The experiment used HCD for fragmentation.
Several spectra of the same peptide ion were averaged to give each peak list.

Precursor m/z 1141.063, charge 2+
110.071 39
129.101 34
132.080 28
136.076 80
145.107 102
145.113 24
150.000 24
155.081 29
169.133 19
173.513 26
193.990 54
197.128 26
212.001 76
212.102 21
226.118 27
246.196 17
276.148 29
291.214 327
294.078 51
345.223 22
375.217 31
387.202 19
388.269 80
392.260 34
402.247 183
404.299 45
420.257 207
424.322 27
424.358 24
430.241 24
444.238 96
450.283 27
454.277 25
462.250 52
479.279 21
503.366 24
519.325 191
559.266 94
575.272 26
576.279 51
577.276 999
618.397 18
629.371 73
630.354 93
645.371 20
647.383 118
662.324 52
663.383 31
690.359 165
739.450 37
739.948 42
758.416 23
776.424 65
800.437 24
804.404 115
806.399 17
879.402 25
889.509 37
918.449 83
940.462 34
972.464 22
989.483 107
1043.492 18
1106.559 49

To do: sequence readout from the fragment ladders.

The precursor has m/z 1141.063 and charge 2+, which gives a neutral mass of 2280.111 Da.

y ions, from the C-terminus, starting at water plus a proton (19.018):
y1 291.214: +272.196 = K(+144.10)
y2 420.257: +129.043 = E
y3 519.325: +99.068 = V
y4 647.383: +128.058 = Q
y5 776.424: +129.041 = E
y6 889.509: +113.085 = L/I
y8 1106.559: +217.050 = a mass that would fit C + N
Last y ion to MH+: 1174.56 = a stretch that the mass alone does not identify

In the b series, reading runs from the N-terminus and begins at a proton (1.007):
b1 276.148: +275.141 = M with the terminal +144.10
b2 375.217: +99.069 = V
b3 462.250: +87.033 = S
b4 577.276: +115.026 = D
b5 690.359: +113.083 = L/I
b6 804.404: +114.045 = N
b7 918.449: +114.045 = N
b8 989.483: +71.034 = A

b 989.483 plus y 1106.559 differs from the neutral mass plus two protons by 186.08 = W

So far the sequence reads [+144.1021]-MVSDLNNAW[gap 217.050]LEQVEK[+144.1021], with masses in place of the unread parts. Read L as L or I.

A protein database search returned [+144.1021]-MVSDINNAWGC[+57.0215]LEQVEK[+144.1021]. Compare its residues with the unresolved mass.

The gap of 217.050 is GC[+57.0215], calculated 217.052.
Calculated mass 2280.112 Da; observed 2280.111 Da.

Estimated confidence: near certain
Peaks accounted for: 145.107 is cleaved tag, 276.148 is b1, 291.214 is y1, 375.217 is b2, 402.247 is y2-H2O, 420.257 is y2, 444.238 is b3-H2O, 462.250 is b3, 519.325 is y3, 559.266 is b4-H2O, 577.276 is b4, 629.371 is y4-H2O, 630.354 is y4-NH3, 647.383 is y4, 690.359 is b5, 758.416 is y5-H2O, 776.424 is y5, 804.404 is b6, 889.509 is y6, 918.449 is b7, 972.464 is b8-NH3, 989.483 is b8, 1106.559 is y8